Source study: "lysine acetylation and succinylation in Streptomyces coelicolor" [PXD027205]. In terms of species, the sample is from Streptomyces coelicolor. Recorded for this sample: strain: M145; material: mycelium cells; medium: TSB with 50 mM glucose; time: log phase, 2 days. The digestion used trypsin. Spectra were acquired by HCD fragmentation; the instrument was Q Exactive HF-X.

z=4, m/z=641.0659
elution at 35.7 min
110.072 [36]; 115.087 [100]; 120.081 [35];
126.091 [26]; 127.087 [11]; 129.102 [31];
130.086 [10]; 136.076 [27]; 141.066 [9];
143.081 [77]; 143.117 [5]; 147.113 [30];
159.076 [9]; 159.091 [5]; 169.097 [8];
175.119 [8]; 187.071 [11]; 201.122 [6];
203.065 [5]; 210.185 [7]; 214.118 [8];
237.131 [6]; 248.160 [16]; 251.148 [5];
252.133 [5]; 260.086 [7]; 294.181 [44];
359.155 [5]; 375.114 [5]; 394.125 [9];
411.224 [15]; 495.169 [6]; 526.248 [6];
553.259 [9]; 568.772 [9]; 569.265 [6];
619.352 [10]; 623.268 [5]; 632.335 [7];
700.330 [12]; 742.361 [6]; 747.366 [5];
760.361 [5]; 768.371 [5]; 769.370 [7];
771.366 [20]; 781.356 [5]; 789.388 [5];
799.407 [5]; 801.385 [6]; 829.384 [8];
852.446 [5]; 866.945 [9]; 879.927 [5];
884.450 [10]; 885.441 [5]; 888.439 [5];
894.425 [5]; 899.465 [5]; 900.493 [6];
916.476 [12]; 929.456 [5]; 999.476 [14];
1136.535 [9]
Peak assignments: no ion series assigned
Putative IDs: unidentified